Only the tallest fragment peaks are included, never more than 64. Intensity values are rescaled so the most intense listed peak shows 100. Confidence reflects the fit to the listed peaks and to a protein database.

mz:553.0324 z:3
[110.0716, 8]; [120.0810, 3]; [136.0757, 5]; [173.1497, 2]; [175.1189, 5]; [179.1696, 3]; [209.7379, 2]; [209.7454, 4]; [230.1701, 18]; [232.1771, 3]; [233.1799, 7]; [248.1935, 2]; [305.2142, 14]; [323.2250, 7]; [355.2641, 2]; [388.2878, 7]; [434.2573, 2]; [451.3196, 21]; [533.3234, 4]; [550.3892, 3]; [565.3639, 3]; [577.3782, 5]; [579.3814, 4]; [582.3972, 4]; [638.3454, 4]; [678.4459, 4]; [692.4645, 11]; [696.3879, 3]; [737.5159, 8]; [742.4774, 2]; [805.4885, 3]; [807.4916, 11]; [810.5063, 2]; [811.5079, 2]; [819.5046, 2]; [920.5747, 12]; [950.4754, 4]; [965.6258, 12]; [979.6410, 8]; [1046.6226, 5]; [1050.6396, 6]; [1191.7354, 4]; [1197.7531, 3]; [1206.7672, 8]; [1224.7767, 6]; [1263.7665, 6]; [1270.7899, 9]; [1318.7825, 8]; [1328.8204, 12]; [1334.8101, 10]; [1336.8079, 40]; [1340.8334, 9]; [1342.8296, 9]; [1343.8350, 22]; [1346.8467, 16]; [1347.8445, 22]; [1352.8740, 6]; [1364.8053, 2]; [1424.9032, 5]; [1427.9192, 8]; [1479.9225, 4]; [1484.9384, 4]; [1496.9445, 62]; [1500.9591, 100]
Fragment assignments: 305.21 (tag ion), 451.32 (y1), 550.39 (y2), 737.52 (b1), 807.49 (y5), 920.57 (y6), 1206.77 (b6)
Call: (+304.21)-K(+304.21)IAEGVK(+304.21), probability 0.45 / (+304.21)-K(+304.21)LLEGGK(+304.21), probability 0.10 / none of these, probability 0.45

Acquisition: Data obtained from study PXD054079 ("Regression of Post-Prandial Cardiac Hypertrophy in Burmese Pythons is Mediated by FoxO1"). The sample analysed here came from Python bivittatus. Experimental condition: material: heart ventricle tissue; mixed: pooled feeding timepoints (TMT multiplex). Protease: trypsin. Instrument used: Q Exactive HF-X. The peak lists were processed by MaxQuant, which moves fragments of known charge to their 1+ m/z.